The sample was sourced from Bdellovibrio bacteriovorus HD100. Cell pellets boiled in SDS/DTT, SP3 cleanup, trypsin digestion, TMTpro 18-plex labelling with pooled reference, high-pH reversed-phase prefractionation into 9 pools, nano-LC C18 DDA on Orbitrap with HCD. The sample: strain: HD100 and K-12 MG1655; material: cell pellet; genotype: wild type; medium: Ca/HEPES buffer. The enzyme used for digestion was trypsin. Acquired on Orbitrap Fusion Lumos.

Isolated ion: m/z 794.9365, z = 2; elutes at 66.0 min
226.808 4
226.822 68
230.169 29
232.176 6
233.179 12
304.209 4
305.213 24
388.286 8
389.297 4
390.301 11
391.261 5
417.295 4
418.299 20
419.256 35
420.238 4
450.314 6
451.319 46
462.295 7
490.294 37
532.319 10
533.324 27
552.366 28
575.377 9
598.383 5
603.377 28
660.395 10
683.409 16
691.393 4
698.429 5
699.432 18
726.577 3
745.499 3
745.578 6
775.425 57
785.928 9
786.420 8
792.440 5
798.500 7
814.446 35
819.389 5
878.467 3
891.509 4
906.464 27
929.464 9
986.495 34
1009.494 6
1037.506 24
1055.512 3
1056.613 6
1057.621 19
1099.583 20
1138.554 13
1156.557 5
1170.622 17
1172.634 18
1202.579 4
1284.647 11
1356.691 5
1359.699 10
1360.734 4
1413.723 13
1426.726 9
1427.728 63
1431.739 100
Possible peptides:
#1 [TMTpro]-NALGDMMTK[TMTpro] (confidence 0.99)
PTMs: a TMTpro tag on the N-terminus and a TMTpro tag on K9; Theoretical neutral mass: 1587.8610 Da; Mass error: -1.6 ppm; Share of listed intensity explained: 47%; Bond coverage: 8 of 8; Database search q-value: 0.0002; Protein's organism: Bdellovibrio bacteriovorus; Precursor neutral mass: 1587.858 Da; Stretches of unproven order: none
Annotation:
* 775.425 = b5
* 451.319 = y1
* 490.294 = b2
* 419.256 = b1
* 814.446 = y4
* 986.495 = y6
* 603.377 = b3
* 552.366 = y2
* 906.464 = b6
* 1037.506 = b7
* 305.213 = cleaved tag
* 1099.583 = y7
* 1170.622 = y8
* 683.409 = y3
* 1138.554 = b8
* 660.395 = b4
* 575.377 = a3
* 785.928 = precursor-H2O^2
* 786.420 = precursor-NH3^2
* 462.295 = a2
* 391.261 = a1
* 878.467 = a6